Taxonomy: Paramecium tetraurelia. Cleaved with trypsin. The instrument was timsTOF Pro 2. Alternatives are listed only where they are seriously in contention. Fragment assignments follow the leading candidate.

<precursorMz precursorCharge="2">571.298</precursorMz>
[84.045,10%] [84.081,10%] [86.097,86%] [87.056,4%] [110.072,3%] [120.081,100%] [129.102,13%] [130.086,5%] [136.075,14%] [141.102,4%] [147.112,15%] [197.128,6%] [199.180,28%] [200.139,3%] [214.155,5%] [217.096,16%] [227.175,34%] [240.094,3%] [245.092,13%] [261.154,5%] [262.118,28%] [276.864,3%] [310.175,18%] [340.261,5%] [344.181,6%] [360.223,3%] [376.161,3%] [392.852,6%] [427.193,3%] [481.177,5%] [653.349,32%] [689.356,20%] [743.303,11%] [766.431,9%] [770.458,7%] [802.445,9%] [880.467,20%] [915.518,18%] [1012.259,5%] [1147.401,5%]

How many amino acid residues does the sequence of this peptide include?
Residue count: 9.

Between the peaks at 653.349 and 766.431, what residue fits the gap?
With a residue mass of 113.084, leucine or isoleucine (L/I) matches the gap of 113.082.

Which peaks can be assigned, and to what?
y1 147.112
y2 310.175
y5 653.349
y6 766.431
y7 880.467
b2 262.118
b3 376.161
y1-H2O 129.102
y1-NH3 130.086
b2-NH3 245.092
int. ITE 344.181
immonium E-H2O 84.045
immonium K-NH3 84.081
immonium L/I 86.097
immonium N 87.056
immonium F 120.081
immonium Y 136.075

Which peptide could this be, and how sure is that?
FNNITEIYK, probability 99%

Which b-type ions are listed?
b2 and b3.